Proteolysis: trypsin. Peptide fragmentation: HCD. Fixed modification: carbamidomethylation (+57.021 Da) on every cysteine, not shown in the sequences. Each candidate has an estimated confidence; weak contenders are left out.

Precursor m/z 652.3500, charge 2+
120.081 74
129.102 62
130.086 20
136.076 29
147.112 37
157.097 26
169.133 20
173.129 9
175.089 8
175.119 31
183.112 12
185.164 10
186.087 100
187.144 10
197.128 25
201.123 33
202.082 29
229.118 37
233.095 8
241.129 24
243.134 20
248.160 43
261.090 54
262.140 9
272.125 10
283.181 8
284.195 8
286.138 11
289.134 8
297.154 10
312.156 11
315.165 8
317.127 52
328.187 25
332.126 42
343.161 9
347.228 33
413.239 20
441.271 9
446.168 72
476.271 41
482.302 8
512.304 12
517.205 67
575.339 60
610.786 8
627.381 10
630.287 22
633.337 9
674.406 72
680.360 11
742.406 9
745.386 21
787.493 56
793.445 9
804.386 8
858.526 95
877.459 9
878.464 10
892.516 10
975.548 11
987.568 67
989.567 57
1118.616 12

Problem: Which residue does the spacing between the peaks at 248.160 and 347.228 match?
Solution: The gap comes to 99.068. The residue that fits is valine (V), residue mass 99.068.

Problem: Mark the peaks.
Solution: b2+ 186.087 | y8+ 858.526 | b4+ 446.168 | y6+ 674.406 | b5+ 517.205 | y9+ 987.568 | y1-H2O+ 129.102 | y5+ 575.339 | y7+ 787.493 | internal-ME 261.090 | b3+ 317.127 | y2+ 248.160 | internal-AME 332.126 | y4+ 476.271 | internal-VE 229.118 | y1+ 147.112 | y3+ 347.228 | internal-VT 201.123 | internal-VVE 328.187 | b6+ 630.287 | y1-NH3+ 130.086 | internal-EALV 413.239 | y10+ 1118.616 | internal-VT-H2O 183.112 | internal-VT-CO 173.129 | internal-LVVE 441.271 | internal-ALV 284.195 | a3+ 289.134 | internal-ME-CO 233.095

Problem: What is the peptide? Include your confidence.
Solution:
1) [Carbamyl]-AAMEALVVEVTK (99%)

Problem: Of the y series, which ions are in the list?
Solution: y1, y2, y3, y4, y5, y6, y7, y8, y9 and y10.

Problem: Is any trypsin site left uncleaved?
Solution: Zero missed sites.